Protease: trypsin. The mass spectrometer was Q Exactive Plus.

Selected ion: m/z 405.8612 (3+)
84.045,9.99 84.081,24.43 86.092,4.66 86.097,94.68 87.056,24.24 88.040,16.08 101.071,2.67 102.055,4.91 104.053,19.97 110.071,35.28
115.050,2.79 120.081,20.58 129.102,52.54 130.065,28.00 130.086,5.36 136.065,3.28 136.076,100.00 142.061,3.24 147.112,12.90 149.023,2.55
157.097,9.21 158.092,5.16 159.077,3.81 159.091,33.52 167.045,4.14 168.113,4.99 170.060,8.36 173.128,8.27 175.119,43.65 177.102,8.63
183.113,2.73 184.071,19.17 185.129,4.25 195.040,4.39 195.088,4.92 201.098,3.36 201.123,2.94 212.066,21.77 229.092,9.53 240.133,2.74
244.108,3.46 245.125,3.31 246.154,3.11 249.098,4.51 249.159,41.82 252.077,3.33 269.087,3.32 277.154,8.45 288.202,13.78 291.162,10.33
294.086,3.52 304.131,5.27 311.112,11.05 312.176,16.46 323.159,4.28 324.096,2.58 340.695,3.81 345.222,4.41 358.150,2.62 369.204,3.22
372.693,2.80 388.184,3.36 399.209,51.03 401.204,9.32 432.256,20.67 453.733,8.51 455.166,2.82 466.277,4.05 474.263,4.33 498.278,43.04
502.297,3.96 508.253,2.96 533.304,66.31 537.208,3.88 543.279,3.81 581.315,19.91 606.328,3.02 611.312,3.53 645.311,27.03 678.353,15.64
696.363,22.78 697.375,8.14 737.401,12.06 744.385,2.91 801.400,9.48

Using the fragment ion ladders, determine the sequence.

For precursor m/z 405.8612 and charge 3+: neutral mass 1214.562 Da.

From the C-terminus, the y series, with water plus one proton (19.018) as its origin:
y1 175.119: +156.101 = R
y2 312.176: +137.057 = H
y3 399.209: +87.033 = S
y4 498.278: +99.069 = V
y5 645.311: +147.033 = M(+15.99)
y6 744.385: +99.074 = V
y7 801.400: +57.015 = G
MH+ exceeds the last y ion by 414.17, corresponding to residues left unassigned

Sequence with mass gaps: (414.17 Da)GVM[Oxidation]VSHR.

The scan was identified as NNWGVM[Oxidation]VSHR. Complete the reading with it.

414.17 = NNW (calculated 414.165)
Whole peptide: calculated 1214.561 Da, measured 1214.562.

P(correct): 99%
Peak labels: 399.21 y3, 175.12 y1, 498.28 y4, 110.07 imm. H, 159.09 imm. W, 645.31 y5, 87.06 a1, 212.07 b2-NH3, 104.05 imm. M, 581.32 y5-CH4SO, 312.18 y2, 737.40 y7-CH4SO, 291.16 y5-CH4SO++, 229.09 b2, 801.40 y7, 401.20 y7++, 304.13 GVM[Oxidation] internal, 158.09 y1-NH3, 323.16 y5++, 340.70 y6-CH4SO++, 201.10 a2, 369.20 y7-CH4SO++, 744.39 y6, 455.17 b4-NH3, 372.69 y6++, 358.15 NWG internal